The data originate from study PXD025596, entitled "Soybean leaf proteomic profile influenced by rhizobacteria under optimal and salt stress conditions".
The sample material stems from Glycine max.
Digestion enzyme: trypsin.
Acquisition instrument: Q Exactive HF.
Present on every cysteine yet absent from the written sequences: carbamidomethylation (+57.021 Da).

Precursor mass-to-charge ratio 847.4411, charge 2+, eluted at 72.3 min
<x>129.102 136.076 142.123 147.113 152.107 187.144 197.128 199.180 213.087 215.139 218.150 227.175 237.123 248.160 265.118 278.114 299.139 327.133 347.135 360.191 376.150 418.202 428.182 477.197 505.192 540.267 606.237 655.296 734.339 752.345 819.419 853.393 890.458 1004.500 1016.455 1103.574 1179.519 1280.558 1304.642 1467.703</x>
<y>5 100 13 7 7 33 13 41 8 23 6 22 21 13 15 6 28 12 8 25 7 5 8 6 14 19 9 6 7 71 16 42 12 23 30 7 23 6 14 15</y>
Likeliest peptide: IIYGGSVNASNSAELAK
Reliability: very strong
Mods: none
Elemental formula: C73H120N20O26
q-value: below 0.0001
Observed mass: 1692.868 Da
Order not shown by the fragments: G4-S6, S10-L15
Fragment annotation: y1-18 129.102, imm(Y) 136.076, y1 147.113, a2 199.180, y2 218.150, b2 227.175, int YGG 278.114, y8 819.419, y9 890.458, y10 1004.500, y11 1103.574, y14 1304.642, y15 1467.703